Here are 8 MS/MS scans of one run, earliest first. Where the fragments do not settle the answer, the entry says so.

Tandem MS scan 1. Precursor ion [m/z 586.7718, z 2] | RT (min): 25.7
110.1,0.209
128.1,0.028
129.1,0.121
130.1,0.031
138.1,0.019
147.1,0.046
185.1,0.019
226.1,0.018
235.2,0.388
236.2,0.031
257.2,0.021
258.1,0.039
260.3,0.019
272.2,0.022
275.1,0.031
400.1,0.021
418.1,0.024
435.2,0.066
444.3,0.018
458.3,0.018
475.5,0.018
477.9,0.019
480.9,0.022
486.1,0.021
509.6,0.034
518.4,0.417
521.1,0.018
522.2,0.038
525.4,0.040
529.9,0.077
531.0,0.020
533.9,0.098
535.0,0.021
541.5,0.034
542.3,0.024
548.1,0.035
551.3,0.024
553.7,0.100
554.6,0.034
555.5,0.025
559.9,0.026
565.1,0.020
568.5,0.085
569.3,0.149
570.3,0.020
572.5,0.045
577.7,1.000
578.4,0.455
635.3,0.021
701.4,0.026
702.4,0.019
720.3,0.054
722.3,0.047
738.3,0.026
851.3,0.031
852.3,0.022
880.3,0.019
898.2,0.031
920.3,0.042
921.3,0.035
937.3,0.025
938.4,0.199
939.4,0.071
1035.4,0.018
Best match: HPSQ[Deamidated]STVC[Carbamidomethyl]QK (almost certain)
Protein: Ankyrin repeat domain-containing protein 11 (Ankrd11, E9Q4F7) | Species: Mus musculus | Observed mass: 1171.529 Da
Identified fragments: 147.1 y1 +K, 275.1 y2 +Q, 435.2 y3 +C[Carbamidomethyl], 635.3 y5 +TV, 722.3 y6 +S, 851.3 y7 +Q[Deamidated], 938.4 y8 +S, 518.4 y9²⁺ +P, 235.2 b2 +HP, 738.3 b7, 898.2 b8 +C[Carbamidomethyl], 129.1 y1-H2O, 257.2 y2-H2O, 258.1 y2-NH3, 418.1 y3-NH3, 920.3 y8-H2O, 521.1 b5-NH3, 720.3 b7-H2O, 880.3 b8-H2O, 577.7 p-H2O²⁺, 852.3 y7+i, 939.4 y8+i

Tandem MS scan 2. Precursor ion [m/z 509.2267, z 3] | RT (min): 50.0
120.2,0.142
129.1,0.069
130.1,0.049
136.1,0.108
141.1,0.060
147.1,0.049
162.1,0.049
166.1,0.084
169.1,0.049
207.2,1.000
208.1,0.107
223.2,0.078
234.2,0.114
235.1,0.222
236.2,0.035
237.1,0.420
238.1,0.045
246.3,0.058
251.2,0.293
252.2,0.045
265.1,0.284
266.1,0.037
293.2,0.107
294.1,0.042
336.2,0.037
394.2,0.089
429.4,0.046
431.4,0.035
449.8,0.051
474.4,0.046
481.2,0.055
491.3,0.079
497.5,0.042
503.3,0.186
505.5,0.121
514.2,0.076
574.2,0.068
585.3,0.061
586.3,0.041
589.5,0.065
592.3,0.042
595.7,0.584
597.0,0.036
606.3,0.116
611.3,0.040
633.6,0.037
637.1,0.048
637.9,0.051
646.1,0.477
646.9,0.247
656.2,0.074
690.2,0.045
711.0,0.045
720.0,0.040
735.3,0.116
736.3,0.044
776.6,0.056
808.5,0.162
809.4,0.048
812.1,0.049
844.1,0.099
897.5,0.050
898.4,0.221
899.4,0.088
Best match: SFTYEYEDSKQ[Deamidated]K (almost certain)
Protein: Ankyrin repeat domain-containing protein 11 (Ankrd11, E9Q4F7) | Species: Mus musculus | Observed mass: 1524.658 Da
Identified fragments: 147.1 y1 +K, 491.3 y4 +SKQ[Deamidated], 606.3 y5 +D, 735.3 y6 +E, 898.4 y7 +Y, 449.8 y7²⁺, 514.2 y8²⁺ +E, 595.7 y9²⁺ +Y, 646.1 y10²⁺ +T, 720.0 y11²⁺ +F, 235.1 b2 +SF, 336.2 b3 +T, 690.2 b11²⁺, 481.2 b4-H2O, 207.2 a2, 503.3 p-H2O³⁺, 120.2 imm F, 136.1 imm Y, 736.3 y6+i, 899.4 y7+i

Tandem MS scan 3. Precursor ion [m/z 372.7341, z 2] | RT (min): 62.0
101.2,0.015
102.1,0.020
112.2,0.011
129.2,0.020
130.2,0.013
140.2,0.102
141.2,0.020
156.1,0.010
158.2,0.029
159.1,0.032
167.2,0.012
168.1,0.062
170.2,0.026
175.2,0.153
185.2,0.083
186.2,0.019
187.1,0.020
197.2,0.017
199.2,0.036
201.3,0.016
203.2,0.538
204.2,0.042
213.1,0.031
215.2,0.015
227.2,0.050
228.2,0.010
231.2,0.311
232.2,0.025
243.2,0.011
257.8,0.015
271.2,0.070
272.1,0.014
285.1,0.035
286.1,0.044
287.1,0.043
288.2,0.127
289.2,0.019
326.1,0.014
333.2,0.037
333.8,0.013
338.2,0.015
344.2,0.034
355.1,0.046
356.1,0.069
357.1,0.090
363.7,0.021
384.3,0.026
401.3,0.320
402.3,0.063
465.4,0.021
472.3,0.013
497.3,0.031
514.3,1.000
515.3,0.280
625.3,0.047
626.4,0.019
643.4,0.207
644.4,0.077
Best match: KTNGLLV (highly likely)
Observed mass: 743.454 Da | Peptide ends: one end was not made by the enzyme
Identified fragments: 231.2 y2 +LV, 401.3 y4 +GL, 515.3 y5 +N, 514.3 b5, 363.7 p-H2O²⁺, 402.3 y4+i

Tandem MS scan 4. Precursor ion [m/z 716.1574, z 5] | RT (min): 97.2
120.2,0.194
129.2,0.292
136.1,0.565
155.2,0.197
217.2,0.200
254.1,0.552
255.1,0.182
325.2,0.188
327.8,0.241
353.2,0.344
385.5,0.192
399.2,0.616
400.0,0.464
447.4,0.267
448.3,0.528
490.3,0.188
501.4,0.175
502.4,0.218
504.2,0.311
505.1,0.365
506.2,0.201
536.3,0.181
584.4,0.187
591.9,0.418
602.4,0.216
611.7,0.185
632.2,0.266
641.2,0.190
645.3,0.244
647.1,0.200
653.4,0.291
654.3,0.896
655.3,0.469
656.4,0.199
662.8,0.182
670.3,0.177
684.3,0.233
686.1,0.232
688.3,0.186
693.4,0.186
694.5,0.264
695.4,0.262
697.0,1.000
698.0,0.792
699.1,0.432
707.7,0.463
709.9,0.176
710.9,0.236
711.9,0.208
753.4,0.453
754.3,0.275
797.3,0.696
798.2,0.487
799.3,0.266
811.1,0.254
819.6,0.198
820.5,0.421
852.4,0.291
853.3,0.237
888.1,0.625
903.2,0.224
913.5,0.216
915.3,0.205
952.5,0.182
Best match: RPHDYQPLPGM[Oxidation]SENPSVYVPGVVSTVVPDSAHK at M+1 (about even); else RPHDYQ[Deamidated]PLPGM[Oxidation]SENPSVYVPGVVSTVVPDSAHK (less likely)
Either deamidation, or the instrument picked a heavier isotope.
Observed mass: 3575.751 Da (M+1 peak)
Identified fragments, assuming the first: 654.3 y6, 327.8 y6²⁺, 753.4 y7 +V, 852.4 y8 +V, 697.0 y14²⁺, 797.3 b6, 399.2 b6²⁺, 504.2 b8²⁺ +PL, 952.5 b17-H2O²⁺, 254.1 b2 or b4²⁺, 136.1 imm Y, 655.3 y6+i, 754.3 y7+i

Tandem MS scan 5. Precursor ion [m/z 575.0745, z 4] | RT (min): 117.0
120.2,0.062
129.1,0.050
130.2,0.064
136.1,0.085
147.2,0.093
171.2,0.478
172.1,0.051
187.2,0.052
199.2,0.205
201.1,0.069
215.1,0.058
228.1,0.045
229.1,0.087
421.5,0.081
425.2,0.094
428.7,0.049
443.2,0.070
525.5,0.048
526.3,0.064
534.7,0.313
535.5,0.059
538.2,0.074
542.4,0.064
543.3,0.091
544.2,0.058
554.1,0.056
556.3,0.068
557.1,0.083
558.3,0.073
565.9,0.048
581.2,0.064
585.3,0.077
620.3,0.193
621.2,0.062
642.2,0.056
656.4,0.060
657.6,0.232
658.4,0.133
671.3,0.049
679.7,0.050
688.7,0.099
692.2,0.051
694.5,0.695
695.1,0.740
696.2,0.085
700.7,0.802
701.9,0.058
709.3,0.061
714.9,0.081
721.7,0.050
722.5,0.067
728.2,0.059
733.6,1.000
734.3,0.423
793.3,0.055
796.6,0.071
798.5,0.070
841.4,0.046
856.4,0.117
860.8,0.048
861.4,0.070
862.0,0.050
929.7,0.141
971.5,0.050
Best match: VVQLHEYSEELEK[Carbamidomethyl]LGILIK (more likely than not)
Observed mass: 2296.269 Da
Identified fragments: 147.2 y1 +K, 656.4 y6, 421.5 y7²⁺ +K[Carbamidomethyl], 671.3 y11²⁺, 714.9 y12²⁺ +S, 796.6 y13²⁺ +Y, 929.7 y15²⁺ +HE, 620.3 y15³⁺, 700.7 y17³⁺ +QL, 733.6 y18³⁺ +V, 199.2 b2 +VV, 129.1 y1-H2O, 171.2 a2, 534.7 b9-H2O²⁺ or b9-NH3²⁺, 543.3 y5 or b9²⁺, 136.1 imm Y

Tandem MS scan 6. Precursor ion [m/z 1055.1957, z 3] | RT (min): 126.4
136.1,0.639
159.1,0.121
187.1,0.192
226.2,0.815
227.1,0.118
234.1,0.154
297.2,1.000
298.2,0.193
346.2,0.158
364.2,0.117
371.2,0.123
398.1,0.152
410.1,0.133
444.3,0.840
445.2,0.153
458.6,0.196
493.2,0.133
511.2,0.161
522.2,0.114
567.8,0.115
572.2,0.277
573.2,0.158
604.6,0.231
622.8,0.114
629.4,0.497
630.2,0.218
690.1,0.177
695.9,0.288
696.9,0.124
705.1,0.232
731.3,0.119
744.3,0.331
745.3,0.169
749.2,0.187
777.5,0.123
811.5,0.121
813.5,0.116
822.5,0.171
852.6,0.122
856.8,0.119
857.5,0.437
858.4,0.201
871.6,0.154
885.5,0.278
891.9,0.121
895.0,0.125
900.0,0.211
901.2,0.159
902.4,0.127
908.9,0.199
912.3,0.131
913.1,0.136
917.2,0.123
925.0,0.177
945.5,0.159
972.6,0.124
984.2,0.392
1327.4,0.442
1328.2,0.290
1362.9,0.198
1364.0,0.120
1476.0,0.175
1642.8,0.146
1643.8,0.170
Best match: ITPQAPQC[Carbamidomethyl]YAEYVTYTGSYLLDGKPLSK (highly likely)
Protein: Ankyrin repeat domain-containing protein 11 (Ankrd11, E9Q4F7) | Species: Mus musculus | Observed mass: 3162.565 Da | Peptide ends: one end was not made by the enzyme
Identified fragments: 234.1 y2 +SK, 444.3 y4 +PL, 572.2 y5 +K, 629.4 y6 +G, 744.3 y7 +D, 857.5 y8 +L, 690.1 y13²⁺, 1642.8 y15 +TY, 871.6 y16²⁺ +V, 1327.4 y23²⁺, 1362.9 y24²⁺ +A, 908.9 y24³⁺, 984.2 y26³⁺ +PQ, 511.2 b5, 972.6 b17²⁺, 493.2 b5-H2O, 187.1 a2, 136.1 imm Y, 445.2 y4+i, 630.2 y6+i, 745.3 y7+i, 858.4 y8+i, 1643.8 y15+i

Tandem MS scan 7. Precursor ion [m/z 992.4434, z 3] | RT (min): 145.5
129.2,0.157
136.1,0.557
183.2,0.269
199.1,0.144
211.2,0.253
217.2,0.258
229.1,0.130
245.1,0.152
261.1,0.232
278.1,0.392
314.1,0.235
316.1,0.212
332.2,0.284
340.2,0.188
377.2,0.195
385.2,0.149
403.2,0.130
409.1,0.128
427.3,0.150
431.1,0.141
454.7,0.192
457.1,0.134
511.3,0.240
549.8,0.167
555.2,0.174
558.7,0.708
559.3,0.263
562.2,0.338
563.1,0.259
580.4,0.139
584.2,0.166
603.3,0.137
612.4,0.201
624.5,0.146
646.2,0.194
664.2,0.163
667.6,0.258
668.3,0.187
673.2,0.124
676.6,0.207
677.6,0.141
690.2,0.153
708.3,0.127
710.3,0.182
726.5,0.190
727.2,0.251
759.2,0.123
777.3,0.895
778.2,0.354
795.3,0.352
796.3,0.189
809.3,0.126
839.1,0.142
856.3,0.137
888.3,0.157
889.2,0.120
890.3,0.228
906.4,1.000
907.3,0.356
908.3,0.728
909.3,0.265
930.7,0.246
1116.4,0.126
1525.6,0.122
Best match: PFSAC[Carbamidomethyl]TMLLDSEVYNMPLESQGDENK (almost certain)
Protein: Ankyrin repeat domain-containing protein 11 (Ankrd11, E9Q4F7) | Species: Mus musculus | Observed mass: 2974.308 Da | Peptide ends: one end was not made by the enzyme
Identified fragments: 261.1 y2 +NK, 562.2 y5 +GDE, 690.2 y6 +Q, 777.3 y7 +S, 906.4 y8 +E, 1116.4 y10 +PL, 558.7 y10²⁺, 624.5 y11²⁺ +M, 245.1 b2 +PF, 332.2 b3 +S, 403.2 b4 +A, 664.2 b6 +C[Carbamidomethyl]T, 795.3 b7 +M, 908.3 b8 +L, 612.4 b11²⁺ +LDS, 726.5 b13²⁺ +EV, 930.7 b16²⁺ +YNM, 129.2 y1-H2O, 673.2 y6-NH3, 759.2 y7-H2O, 888.3 y8-H2O, 314.1 b3-H2O, 385.2 b4-H2O, 646.2 b6-H2O, 890.3 b8-H2O, 217.2 a2, 136.1 imm Y, 778.2 y7+i, 796.3 b7+i, 907.3 y8+i, 909.3 b8+i

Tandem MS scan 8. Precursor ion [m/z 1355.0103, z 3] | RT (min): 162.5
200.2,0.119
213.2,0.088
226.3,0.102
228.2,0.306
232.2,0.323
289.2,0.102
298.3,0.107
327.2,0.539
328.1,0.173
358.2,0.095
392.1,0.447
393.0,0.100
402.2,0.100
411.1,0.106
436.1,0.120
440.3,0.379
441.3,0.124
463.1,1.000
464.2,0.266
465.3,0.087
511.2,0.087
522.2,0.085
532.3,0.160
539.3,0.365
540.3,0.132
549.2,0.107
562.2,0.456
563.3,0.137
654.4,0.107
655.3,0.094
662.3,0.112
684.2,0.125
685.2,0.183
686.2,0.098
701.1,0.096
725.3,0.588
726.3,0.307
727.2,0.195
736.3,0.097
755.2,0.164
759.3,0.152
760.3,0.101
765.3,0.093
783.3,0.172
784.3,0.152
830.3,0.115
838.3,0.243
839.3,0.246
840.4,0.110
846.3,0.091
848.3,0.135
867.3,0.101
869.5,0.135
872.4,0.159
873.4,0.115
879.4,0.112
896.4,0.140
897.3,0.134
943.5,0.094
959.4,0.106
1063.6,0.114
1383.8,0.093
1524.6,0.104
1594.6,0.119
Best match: NLVLVDELDSLSPILFC[Carbamidomethyl]QIADLANEDTPQLYVAC[Carbamidomethyl]GR at M+1 (about even); else NLVLVDELDSLSPILFC[Carbamidomethyl]QIADLAN[Deamidated]EDTPQLYVAC[Carbamidomethyl]GR (less likely)
Observed mass: 4062.009 Da (M+1 peak)
Identified fragments, assuming the first: 392.1 y3 +C[Carbamidomethyl]GR, 463.1 y4 +A, 562.2 y5 +V, 725.3 y6 +Y, 838.3 y7 +L, 1063.6 y9 +PQ, 532.3 y9²⁺, 228.2 b2 +NL, 327.2 b3 +V, 440.3 b4 +L, 539.3 b5 +V, 654.4 b6 +D, 783.3 b7 +E, 896.4 b8 +L, 765.3 b7-H2O, 879.4 b8-NH3, 232.2 y2 or y4²⁺, 393.0 y3+i, 441.3 b4+i, 464.2 y4+i, 540.3 b5+i, 563.3 y5+i, 726.3 y6+i

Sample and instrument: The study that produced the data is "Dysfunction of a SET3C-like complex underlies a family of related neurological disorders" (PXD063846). Material from Mus musculus was analysed. The study asks how neurodevelopmental disorder genes TBLR1, ANKRD11 and SETD5 assemble with the NCoR corepressor into a SET3C-like complex, and whether pathogenic missense mutations disrupt it. Tagged wild-type or mutant baits (TBLR1-mCherry in TBLR1-null Flp-In T-REx 293 cells, EGFP-ANKRD11, EGFP-SETD5) were immunoprecipitated in triplicate transfections and co-purifying proteins were identified by mass spectrometry. Conditions of this sample: material: cells; treatment: bait: wild-type EGFP-ANKRD11. Protein digestion was performed with trypsin. Fragmentation type: HCD. Fragment m/z values are accurate only to about 0.5.